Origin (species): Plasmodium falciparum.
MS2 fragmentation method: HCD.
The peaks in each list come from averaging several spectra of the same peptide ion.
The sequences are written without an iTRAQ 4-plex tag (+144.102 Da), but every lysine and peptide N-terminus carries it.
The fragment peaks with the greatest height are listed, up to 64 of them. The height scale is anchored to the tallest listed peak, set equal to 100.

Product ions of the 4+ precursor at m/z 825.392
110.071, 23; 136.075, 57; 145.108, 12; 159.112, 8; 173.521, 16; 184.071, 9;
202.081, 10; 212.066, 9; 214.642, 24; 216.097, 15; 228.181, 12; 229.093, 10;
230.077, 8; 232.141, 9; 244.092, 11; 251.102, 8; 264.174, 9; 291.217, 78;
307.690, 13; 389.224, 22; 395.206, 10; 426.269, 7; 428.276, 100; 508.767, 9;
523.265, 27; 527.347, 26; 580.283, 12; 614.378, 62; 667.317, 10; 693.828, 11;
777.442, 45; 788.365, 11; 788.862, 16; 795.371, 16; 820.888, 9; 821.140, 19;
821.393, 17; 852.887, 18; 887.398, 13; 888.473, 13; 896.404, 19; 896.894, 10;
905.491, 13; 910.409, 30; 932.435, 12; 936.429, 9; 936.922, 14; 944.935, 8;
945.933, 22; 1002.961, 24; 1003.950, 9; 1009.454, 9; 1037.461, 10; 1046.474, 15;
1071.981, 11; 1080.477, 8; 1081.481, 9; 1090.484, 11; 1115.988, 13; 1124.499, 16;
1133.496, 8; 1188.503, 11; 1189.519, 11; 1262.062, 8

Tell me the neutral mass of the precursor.
That works out to 3297.539 Da: (m/z − 1.00728) × 4.

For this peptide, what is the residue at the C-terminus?
Lysine [K].

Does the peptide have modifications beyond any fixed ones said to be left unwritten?
No.

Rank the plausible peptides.
SYQGSQDYDDKESVNSSSQQYSVHK (99%)

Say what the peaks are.
imm. H: 110.07
imm. Y: 136.08
cleaved tag: 145.11
int(NS-H2O): 184.07
int(NS): 202.08
y2²⁺: 214.64
int(SQ): 216.10
b1: 232.14
int(QD): 244.09
int(YS): 251.10
y3²⁺: 264.17
y1: 291.22
y4²⁺: 307.69
y5²⁺: 389.22
b2: 395.21
y2: 428.28
y7-NH3²⁺: 508.77
b3: 523.27
y3: 527.35
b4: 580.28
y4: 614.38
b5: 667.32
y5: 777.44
b11²⁺: 788.37
b11²⁺ iso1: 788.86
b6: 795.37
parent-H2O⁴⁺: 820.89
parent-NH3⁴⁺: 821.14
parent-NH3⁴⁺ iso1: 821.39
b12²⁺: 852.89
b13-H2O²⁺: 887.40
y6-NH3: 888.47
b13²⁺: 896.40
b13²⁺ iso1: 896.89
y6: 905.49
b7: 910.41
b14-H2O²⁺: 936.92
b14²⁺: 945.93
b15²⁺: 1002.96
b16-H2O²⁺: 1037.46
b16²⁺: 1046.47
b17-NH3²⁺: 1081.48
b18-H2O²⁺: 1124.50
b18²⁺: 1133.50
b9: 1188.50
b9 iso1: 1189.52